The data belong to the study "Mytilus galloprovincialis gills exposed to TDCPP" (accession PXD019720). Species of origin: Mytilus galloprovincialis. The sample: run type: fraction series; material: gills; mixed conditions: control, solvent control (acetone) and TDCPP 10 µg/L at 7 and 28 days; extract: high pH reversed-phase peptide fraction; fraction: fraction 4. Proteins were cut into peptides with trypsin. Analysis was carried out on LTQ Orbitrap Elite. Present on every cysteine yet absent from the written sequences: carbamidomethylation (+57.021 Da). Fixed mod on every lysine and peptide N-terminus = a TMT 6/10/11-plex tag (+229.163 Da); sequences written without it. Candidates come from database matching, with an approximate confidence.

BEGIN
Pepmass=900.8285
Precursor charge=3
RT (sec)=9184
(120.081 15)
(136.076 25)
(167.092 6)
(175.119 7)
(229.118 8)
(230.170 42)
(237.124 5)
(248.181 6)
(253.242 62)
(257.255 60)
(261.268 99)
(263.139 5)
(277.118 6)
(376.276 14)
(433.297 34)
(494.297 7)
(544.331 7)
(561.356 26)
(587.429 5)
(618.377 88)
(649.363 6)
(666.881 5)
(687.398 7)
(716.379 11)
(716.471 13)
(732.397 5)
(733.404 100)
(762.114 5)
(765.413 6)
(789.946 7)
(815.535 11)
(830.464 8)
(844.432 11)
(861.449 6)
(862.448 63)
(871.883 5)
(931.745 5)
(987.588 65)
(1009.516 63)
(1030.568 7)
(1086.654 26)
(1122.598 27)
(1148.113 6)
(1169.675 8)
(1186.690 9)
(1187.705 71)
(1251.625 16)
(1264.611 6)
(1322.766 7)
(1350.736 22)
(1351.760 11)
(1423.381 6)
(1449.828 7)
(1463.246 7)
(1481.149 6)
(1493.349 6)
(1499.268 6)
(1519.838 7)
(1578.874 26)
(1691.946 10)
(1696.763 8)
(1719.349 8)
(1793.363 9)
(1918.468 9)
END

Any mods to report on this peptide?
Yes, the peptide is modified: deamidation on N14.

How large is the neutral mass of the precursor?
Using (m/z − 1.00728) × 3, the mass is 2699.464 Da.

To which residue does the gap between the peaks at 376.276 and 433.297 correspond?
gap=57.021; residue=glycine (G); residue mass=57.021

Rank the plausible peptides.
KEVGDVTYVELFEN(+0.98)GQGK
Probability: 0.99

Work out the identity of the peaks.
y1 (376.28), y2 (433.30), y3 (561.36), y4 (618.38), y5 (733.40), y6 (862.45), y7 (1009.52), y8 (1122.60), b1 (587.43), b2 (716.47), b3 (815.54), b5 (987.59), b5++ (494.30), b6 (1086.65), b7 (1187.71), b9 (1449.83), b10 (1578.87), b10++ (789.95), b11 (1691.95), y3-NH3 (544.33), y5-NH3 (716.38), y6-H2O (844.43), b8-H2O++ (666.88), precursor++ (1350.74), int. EV (229.12), int. YV (263.14), int. FE (277.12), F immonium (120.08), Y immonium (136.08), cleaved tag (230.17)